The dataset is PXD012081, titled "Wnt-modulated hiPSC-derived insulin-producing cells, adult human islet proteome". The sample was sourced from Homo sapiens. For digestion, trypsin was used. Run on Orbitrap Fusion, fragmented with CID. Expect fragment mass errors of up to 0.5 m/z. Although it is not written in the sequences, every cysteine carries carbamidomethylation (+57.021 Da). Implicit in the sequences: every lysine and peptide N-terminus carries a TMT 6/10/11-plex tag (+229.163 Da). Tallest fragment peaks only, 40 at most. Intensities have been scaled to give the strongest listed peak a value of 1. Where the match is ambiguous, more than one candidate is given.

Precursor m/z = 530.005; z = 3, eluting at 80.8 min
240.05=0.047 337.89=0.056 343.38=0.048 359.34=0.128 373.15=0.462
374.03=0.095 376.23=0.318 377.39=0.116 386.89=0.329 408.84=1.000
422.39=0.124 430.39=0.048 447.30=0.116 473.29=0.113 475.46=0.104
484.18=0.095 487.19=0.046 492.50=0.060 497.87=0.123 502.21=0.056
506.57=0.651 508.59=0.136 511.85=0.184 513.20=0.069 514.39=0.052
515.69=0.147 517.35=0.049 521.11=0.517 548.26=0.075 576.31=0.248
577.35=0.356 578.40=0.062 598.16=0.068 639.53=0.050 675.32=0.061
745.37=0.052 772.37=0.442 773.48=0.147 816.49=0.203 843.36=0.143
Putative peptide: LPHPAAPVTVK, very high
Modified residues: only the fixed ones; Molecular formula: C69[13C]8H128N16[15N]2O17; Monoisotopic mass: 1586.9914 Da; Matched intensity: 69%; Taxon: Homo sapiens; Residues the ladder does not order: L1-H3
Interpreted peaks:
240.05=0.047[?] 337.89=0.056[b4++] 343.38=0.048[?] 359.34=0.128[?] 373.15=0.462[b5++]
374.03=0.095[?] 376.23=0.318[y1+] 377.39=0.116[y1+ 13C] 386.89=0.329[y5++] 408.84=1.000[b6++]
422.39=0.124[y6++] 430.39=0.048[?] 447.30=0.116[?] 473.29=0.113[?] 475.46=0.104[y2+]
484.18=0.095[?] 487.19=0.046[?] 492.50=0.060[?] 497.87=0.123[?] 502.21=0.056[?]
506.57=0.651[y8++ or b8++] 508.59=0.136[?] 511.85=0.184[?] 513.20=0.069[?] 514.39=0.052[?]
515.69=0.147[?] 517.35=0.049[?] 521.11=0.517[?] 548.26=0.075[b9-H2O++] 576.31=0.248[y3+]
577.35=0.356[b3+] 578.40=0.062[b3+ 13C] 598.16=0.068[?] 639.53=0.050[?] 675.32=0.061[y4+]
745.37=0.052[b5+] 772.37=0.442[y5+] 773.48=0.147[y5+ 13C] 816.49=0.203[b6+] 843.36=0.143[y6+]